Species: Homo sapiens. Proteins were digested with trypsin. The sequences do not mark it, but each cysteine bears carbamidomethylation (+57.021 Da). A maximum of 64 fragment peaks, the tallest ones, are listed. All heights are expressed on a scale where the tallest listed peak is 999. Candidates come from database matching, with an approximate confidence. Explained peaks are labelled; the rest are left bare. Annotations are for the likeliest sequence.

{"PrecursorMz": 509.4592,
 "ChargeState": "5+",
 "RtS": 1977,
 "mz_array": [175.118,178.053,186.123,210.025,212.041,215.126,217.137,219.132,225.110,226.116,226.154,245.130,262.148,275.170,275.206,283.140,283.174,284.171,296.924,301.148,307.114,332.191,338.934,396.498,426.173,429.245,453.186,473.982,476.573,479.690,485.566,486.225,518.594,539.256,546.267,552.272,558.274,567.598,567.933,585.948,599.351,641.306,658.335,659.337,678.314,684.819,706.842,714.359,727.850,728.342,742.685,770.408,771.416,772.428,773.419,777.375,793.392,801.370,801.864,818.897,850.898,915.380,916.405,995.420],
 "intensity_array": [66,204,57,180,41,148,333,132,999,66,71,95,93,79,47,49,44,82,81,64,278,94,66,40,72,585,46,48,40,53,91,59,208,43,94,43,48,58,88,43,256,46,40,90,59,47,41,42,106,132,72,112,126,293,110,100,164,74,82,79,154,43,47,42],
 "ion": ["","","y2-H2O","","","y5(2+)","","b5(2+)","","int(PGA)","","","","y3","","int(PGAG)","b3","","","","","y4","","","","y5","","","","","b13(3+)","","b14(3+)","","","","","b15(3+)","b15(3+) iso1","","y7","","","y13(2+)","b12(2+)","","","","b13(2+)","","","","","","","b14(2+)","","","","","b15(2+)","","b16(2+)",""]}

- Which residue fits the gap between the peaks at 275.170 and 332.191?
  For a gap of 57.021, the match is glycine (G), with residue mass 57.021.

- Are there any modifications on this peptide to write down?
  Yes. On the peptide: oxidation on M15.

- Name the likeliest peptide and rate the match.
  GPKGPEEKKDCEVVM(ox)MIGLPGAGK (confidence 0.90); alternatively GPKGPEEKKDCEVVMM(ox)IGLPGAGK (confidence 0.05)
Positional isomers that this scan does not fully resolve.

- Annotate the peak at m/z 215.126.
  The m/z 215.126 peak is y5(2+), meaning the last 5 residues (PGAGK), charge 2+.

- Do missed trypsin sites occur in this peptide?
  Number missed: 3, directly after K3, K8 and K9.